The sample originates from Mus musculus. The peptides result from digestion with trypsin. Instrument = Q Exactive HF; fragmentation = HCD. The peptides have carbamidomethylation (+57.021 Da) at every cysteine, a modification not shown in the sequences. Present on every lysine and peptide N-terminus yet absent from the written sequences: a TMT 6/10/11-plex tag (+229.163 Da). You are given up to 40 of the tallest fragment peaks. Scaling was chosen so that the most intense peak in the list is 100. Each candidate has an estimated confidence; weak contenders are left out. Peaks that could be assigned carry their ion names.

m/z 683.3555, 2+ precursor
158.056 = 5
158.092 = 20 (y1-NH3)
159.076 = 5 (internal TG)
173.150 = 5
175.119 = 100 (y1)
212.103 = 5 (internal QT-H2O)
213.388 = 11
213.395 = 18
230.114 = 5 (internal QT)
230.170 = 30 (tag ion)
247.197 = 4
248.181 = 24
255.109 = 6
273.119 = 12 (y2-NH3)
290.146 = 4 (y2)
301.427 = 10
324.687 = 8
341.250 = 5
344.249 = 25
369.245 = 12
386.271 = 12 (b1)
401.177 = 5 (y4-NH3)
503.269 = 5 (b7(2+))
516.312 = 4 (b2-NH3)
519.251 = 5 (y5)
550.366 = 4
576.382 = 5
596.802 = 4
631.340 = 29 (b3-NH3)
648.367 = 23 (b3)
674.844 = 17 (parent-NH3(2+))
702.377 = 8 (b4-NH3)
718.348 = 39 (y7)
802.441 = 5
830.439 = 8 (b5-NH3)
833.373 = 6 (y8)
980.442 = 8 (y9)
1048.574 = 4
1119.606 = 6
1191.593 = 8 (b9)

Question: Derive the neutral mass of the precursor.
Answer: That works out to 1364.696 Da: (m/z − 1.00728) × 2.

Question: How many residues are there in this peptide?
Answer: It contains 10 residues.

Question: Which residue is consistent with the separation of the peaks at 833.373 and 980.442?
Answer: Difference 147.069, in line with phenylalanine (F) (residue mass 147.068).

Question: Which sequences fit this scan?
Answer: RFDAQTGADR (0.99)

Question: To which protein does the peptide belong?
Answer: 26S proteasome regulatory subunit 6B (Psmc4, P54775), residues 274 to 283.

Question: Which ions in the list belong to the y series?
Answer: y1, y2, y5, y7, y8 and y9.